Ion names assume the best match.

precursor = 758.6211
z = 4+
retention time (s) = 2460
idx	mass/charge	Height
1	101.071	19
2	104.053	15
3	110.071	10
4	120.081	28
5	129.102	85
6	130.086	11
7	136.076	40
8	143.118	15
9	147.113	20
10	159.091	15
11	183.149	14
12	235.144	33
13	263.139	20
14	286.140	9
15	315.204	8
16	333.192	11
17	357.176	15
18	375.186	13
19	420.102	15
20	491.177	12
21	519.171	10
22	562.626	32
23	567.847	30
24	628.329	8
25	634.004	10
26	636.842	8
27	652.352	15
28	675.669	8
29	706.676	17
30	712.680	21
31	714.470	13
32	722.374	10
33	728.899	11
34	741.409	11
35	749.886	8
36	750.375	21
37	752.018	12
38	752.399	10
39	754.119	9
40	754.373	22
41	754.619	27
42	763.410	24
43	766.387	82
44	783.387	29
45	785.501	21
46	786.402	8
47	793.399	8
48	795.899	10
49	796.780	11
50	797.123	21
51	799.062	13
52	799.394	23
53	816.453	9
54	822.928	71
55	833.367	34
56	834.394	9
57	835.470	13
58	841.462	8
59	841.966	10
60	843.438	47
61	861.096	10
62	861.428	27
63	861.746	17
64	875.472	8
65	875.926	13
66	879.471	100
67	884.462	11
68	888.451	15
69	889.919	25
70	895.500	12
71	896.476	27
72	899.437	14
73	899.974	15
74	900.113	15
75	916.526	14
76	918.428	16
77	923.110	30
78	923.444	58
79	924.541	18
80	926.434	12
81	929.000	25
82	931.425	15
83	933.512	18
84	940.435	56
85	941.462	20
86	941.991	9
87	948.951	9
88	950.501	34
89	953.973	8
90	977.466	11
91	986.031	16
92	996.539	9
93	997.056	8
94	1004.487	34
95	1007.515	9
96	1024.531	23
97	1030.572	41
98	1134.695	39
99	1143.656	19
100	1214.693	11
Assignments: 147.113 -> y1 +K | 652.352 -> y5 | 783.387 -> y6 +M | 896.476 -> y7 +I | 1024.531 -> y8 +Q | 833.367 -> b14^2+ | 889.919 -> b15^2+ +L | 940.435 -> b16^2+ +T | 1004.487 -> b17^2+ +K | 712.680 -> b18^3+ +Q | 750.375 -> b19^3+ +I | 129.102 -> y1-H2O | 130.086 -> y1-NH3 | 1007.515 -> y8-NH3 | 931.425 -> b16-H2O^2+ | 754.119 -> precursor-H2O^4+ | 754.373 -> precursor-NH3^4+ | 101.071 -> immonium Q | 104.053 -> immonium M | 120.081 -> immonium F | 754.619 -> precursor-NH3^4+ isotope
Possible identities:
* SEMSREEQARFEANLTKQIMMLNFK 90%
PTMs: none | Error: -5.7 ppm | Bonds covered: 8 of 24 | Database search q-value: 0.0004 | Observed mass: 3030.455 Da

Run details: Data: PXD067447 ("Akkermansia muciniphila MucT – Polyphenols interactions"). Sample origin: Akkermansia muciniphila ATCC BAA-835. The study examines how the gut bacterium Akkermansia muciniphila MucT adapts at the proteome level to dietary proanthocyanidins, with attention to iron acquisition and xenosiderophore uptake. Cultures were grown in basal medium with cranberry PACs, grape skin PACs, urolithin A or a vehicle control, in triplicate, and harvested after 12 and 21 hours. Conditions of this sample: strain: MucT (ATCC BAA-835); material: cells; medium: basal medium; treatment: vehicle control; time: 12 h. Enzyme used for proteolysis: trypsin. Instrument: Orbitrap Exploris 480; fragmentation: HCD.